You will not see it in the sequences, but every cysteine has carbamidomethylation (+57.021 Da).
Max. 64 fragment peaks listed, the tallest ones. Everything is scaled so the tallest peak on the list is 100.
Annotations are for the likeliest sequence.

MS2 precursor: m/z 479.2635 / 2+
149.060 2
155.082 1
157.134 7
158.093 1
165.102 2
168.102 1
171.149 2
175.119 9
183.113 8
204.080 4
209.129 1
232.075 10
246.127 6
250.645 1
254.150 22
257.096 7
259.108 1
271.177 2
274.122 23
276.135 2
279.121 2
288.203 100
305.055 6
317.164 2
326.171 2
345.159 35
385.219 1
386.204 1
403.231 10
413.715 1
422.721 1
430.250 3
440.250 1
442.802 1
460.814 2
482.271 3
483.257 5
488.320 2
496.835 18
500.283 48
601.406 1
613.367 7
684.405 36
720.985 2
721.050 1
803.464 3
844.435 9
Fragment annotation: 158.09 [y1-NH3], 175.12 [y1], 204.08 [internal-CA-CO], 232.08 [internal-CA], 246.13 [a2], 250.65 [y4(2+)], 271.18 [y2-NH3], 274.12 [b2], 288.20 [y2], 317.16 [a3], 326.17 [internal-IPN[+0.9840]], 345.16 [b3], 385.22 [y3-H2O], 386.20 [y3-NH3], 403.23 [y3], 422.72 [y7(2+)], 482.27 [y4-H2O], 483.26 [y4-NH3], 500.28 [y4], 613.37 [y5], 684.41 [y6], 844.44 [y7]
What it could be: {"LCAIPN[+0.9840]LR": "secure, 99%"}
Modified residues: deamidation on N6; Molecular formula: C41H72N12O12S; Monoisotopic mass: 956.5113 Da; Explained intensity: 76%; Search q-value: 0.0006; Protein: Albumin (Alb, P07724); Location: 98-105; Organism: Mus musculus; Order taken from the database: none

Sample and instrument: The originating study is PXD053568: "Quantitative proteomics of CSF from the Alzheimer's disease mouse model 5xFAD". The sample is from Mus musculus. Conditions of this sample: material: cerebrospinal fluid. The enzyme used for digestion was trypsin. Mass spectrometer Q Exactive HF, fragmentation HCD.